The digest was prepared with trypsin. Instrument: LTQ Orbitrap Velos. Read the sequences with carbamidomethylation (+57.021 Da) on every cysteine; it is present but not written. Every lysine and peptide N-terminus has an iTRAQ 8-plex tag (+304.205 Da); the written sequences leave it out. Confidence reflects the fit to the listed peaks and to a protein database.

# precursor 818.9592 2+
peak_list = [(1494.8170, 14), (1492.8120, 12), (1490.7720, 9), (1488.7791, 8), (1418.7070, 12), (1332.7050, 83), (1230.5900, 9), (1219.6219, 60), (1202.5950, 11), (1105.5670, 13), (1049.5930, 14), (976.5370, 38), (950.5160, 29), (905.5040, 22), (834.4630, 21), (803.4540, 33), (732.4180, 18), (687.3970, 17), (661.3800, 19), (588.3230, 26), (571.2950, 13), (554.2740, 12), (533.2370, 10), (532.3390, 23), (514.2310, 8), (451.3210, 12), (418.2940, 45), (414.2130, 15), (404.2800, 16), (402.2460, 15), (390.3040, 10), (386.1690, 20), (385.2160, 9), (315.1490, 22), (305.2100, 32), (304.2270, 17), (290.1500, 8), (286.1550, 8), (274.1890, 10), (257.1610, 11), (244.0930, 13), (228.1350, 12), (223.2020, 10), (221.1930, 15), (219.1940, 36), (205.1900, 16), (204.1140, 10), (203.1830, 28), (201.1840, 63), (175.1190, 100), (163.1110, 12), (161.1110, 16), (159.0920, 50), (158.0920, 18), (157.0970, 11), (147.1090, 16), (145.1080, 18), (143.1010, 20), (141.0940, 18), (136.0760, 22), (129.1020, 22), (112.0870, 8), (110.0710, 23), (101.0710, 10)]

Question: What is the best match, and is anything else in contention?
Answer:
1) LNEAAFVWQVR: 99%

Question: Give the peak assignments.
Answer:
ion	m/z
y1+	175.1190
y10+	1219.6219
imm. W	159.0920
b1+	418.2940
y8+	976.5370
b5+	803.4540
tag ion	305.2100
b6+	950.5160
y4+	588.3230
b2+	532.3390
y7+	905.5040
y6+	834.4630
NEAA internal	386.1690
b3+	661.3800
y1-NH3+	158.0920
b4+	732.4180
y5+	687.3970
y3+	402.2460
VWQ internal	414.2130
b7+	1049.5930
y9+	1105.5670
y4-NH3+	571.2950
NE internal	244.0930
QV internal	228.1350
y2-NH3+	257.1610
y10-NH3+	1202.5950
imm. Q	101.0710
a1+	390.3040
y2+	274.1890
y3-NH3+	385.2160
imm. R-NH3	112.0870
VW internal	286.1550
AAF internal	290.1500

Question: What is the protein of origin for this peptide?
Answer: Helicase-associated domain-containing protein (PTTT1_LOCUS37929, A0A8J9X6K0), residues 292 to 302.

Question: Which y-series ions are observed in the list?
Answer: y1, y2, y3, y4, y5, y6, y7, y8, y9 and y10.

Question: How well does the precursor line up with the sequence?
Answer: The m/z calculates to 818.9593, so the error is -0.1 ppm.